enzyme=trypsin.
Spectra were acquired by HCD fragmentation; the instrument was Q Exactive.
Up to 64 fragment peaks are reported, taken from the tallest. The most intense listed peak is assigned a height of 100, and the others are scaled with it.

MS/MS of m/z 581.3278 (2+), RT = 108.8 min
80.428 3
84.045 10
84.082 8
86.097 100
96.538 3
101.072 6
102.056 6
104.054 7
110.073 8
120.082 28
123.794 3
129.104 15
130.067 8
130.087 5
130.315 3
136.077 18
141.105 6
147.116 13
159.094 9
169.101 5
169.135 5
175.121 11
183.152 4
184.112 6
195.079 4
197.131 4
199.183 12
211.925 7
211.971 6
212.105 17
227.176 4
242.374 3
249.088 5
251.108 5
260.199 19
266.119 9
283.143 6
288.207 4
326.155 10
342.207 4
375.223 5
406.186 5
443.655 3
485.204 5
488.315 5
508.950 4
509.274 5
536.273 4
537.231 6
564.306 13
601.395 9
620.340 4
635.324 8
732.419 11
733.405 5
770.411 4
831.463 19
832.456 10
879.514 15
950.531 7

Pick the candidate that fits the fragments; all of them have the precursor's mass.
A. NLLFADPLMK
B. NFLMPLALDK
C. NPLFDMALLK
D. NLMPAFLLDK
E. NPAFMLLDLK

NPAFMLLDLK, candidate E. Number of matched b and y ions: 1 for A, 2 for B, 4 for C, 3 for D and 10 for E.

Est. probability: 99%
Ions assigned: 84.082: imm(K-17), 86.097: imm(L/I), 104.054: imm(M), 120.082: imm(F), 129.104: y1-18, 130.087: y1-17, 147.116: y1, 184.112: a2, 195.079: b2-17, 199.183: int LL-28, 212.105: b2, 227.176: int LL, 260.199: y2, 266.119: b3-17, 283.143: b3, 342.207: int LLD, 375.223: y3, 488.315: y4, 601.395: y5, 732.419: y6, 770.411: b7-17, 879.514: y7, 950.531: y8